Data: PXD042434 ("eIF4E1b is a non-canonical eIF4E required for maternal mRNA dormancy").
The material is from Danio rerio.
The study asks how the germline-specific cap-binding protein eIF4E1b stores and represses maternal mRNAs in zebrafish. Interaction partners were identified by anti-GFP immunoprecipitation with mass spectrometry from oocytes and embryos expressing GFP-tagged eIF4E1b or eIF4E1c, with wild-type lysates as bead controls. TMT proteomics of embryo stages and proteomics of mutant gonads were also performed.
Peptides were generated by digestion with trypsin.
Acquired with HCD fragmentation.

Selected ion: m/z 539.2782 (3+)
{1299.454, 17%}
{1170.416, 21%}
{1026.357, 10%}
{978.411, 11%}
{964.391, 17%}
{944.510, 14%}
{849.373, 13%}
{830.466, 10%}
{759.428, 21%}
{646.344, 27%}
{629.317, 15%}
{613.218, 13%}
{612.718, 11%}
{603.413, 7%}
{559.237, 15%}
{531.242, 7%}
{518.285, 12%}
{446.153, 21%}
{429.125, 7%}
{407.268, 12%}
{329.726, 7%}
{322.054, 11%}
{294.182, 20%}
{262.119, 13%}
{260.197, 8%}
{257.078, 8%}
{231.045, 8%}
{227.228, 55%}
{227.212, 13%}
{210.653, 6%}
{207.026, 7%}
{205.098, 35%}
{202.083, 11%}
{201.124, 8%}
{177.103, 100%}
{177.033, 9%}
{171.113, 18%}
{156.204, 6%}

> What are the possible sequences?
- NSEDIINALQEELK (prob. 99%)

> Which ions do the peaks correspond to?
b(2) at 202.083 | y(2) at 260.197 | b(4)-NH3 at 429.125 | b(4) at 446.153 | y(4) at 518.285 | a(5) at 531.242 | b(5) at 559.237 | y(5)-NH3 at 629.317 | y(5) at 646.344 | y(6) at 759.428 | y(7) at 830.466 | y(8) at 944.510

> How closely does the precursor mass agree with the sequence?
Theoretical m/z 539.2773; mass error +1.7 ppm.